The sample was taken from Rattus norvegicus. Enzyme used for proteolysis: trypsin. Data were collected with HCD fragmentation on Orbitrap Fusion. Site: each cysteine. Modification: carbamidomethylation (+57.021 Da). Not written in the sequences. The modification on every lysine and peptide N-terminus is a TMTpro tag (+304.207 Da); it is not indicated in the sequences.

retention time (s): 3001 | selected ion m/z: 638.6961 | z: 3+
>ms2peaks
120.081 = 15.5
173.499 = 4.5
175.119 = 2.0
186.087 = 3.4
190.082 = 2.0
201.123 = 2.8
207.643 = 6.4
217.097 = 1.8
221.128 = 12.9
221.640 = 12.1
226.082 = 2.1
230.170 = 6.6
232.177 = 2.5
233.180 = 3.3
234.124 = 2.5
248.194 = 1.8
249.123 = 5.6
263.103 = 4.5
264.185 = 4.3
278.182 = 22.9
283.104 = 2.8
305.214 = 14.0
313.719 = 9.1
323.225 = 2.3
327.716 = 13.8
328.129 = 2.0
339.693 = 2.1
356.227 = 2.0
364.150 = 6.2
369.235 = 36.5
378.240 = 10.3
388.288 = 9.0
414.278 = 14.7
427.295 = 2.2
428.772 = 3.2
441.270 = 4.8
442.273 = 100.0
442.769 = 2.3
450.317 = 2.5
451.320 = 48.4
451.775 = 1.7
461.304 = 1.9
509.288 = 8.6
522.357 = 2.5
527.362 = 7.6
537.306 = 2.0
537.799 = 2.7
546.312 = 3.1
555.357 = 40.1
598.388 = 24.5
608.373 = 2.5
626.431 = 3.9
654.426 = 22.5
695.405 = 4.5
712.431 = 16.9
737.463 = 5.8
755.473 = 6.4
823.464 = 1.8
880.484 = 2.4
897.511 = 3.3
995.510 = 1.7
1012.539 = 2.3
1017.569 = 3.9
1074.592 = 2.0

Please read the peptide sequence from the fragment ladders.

A precursor at m/z 638.6961 with charge 3+ means a neutral mass of 1913.066 Da.

Starting from water plus a proton (19.018), the y series reads from the C-terminus:
y1 451.320: +432.302 = K(+304.21)
y2 598.388: +147.068 = F
y3 712.431: +114.043 = N
y5 897.511: +185.080 = a gap, perhaps A + N, or G + Q
y6 1012.539: +115.028 = D
Difference between MH+ and the last y ion: 901.53 = a gap of unknown composition

Series: b; read from: N-terminus; start: a proton (1.007):
b1 442.273: +441.266 = H with the terminal +304.21
b2 555.357: +113.084 = L/I
b3 654.426: +99.069 = V
b4 755.473: +101.047 = T
b6 1017.569: +262.096 = a gap, perhaps D + F, or M + M
b7 1074.592: +57.023 = G

Across the two ladders, b 755.473 to the complement of y 1012.539: 147.07 = F
Across the two ladders, b 1074.592 to the complement of y 712.431: 128.06 = Q

It matches HIVTFDGQNFK, which is 1913.066 Da by calculation. Caveat: nothing in these steps tells L from I.

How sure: 0.99
Matched peaks: 451.320 y1; 598.388 y2; 712.431 y3; 897.511 y5; 1012.539 y6; 442.273 b1; 221.640 b1++; 555.357 b2; 278.182 b2++; 654.426 b3; 327.716 b3++; 755.473 b4; 378.240 b4++; 451.775 b5++; 1017.569 b6; 509.288 b6++; 1074.592 b7; 537.799 b7++; 695.405 y3-NH3; 823.464 y4-NH3; 880.484 y5-NH3; 995.510 y6-NH3; 737.463 b4-H2O; 369.235 b4-H2O++; 442.769 b5-H2O++; 414.278 a1; 527.362 a2; 626.431 a3; 186.087 int. GQ; 201.123 int. VT; 221.128 int. TF-CO; 249.123 int. TF; 263.103 int. FD; 364.150 int. TFD; 120.081 immonium F; 305.214 tag ion